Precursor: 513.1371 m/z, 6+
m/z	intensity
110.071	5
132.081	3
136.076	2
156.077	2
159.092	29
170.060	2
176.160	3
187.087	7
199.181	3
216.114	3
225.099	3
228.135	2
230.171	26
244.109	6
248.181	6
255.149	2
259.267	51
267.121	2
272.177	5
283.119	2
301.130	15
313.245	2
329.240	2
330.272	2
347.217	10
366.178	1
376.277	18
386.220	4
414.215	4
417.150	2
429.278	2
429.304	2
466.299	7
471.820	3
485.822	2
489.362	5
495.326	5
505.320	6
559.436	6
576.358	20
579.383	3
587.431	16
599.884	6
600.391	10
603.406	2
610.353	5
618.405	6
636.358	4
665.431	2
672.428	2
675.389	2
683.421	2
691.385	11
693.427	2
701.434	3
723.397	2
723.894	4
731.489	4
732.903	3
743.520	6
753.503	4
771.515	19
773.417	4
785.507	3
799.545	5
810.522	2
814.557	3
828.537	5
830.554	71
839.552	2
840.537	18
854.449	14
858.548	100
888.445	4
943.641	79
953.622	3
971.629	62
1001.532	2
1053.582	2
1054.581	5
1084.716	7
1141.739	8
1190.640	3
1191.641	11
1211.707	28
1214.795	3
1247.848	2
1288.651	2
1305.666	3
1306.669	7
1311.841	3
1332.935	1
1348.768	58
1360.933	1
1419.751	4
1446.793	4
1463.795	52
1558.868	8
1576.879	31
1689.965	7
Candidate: [+229.1629]-K[+229.1629]PSSILGGWIIN[+0.9840]HK[+229.1629]YDAEK[+229.1629], secure, 98%
Chemical formula: C131[13C]16H233N29[15N]4O37
Monoisotopic mass: 3072.7783 Da
Bond coverage: 17 of 18
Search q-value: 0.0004
Protein: Spore coat protein E (cotE, P14016)
Protein's organism: Bacillus subtilis
Observed mass: 3072.779 Da
Order not fixed by the main ion series: P2-S3
Peak annotations:
110.071 → immonium H
136.076 → immonium Y
159.092 → immonium W
216.114 → GW-CO internal
228.135 → LGG internal
230.171 → cleaved tag
244.109 → GW internal
301.130 → GGW internal
366.178 → IN[+0.9840]H internal
376.277 → y1
414.215 → LGGW internal
495.326 → HK[+229.1629] internal
505.320 → y2
559.436 → a1
576.358 → y3
587.431 → b1
599.884 → b8++
610.353 → N[+0.9840]HK[+229.1629] internal
636.358 → K[+229.1629]YD internal
691.385 → y4
723.397 → y8-H2O++
723.894 → y8-NH3++
743.520 → a3
753.503 → b3-H2O
771.515 → b3
773.417 → N[+0.9840]HK[+229.1629]Y internal
830.554 → a4
840.537 → b4-H2O
854.449 → y5
858.548 → b4
943.641 → a5
953.622 → b5-H2O
971.629 → b5
1084.716 → b6
1141.739 → b7
1211.707 → y6
1348.768 → y7
1463.795 → y8
1558.868 → y9-H2O
1576.879 → y9
1689.965 → y10

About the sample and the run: The sample analysed here came from Bacillus subtilis PY79. The sample: strain: PY79; material: mature spores; extract: high pH reversed-phase peptide fraction; fraction: 7. The proteins had been digested by trypsin. Data acquired on Orbitrap Fusion.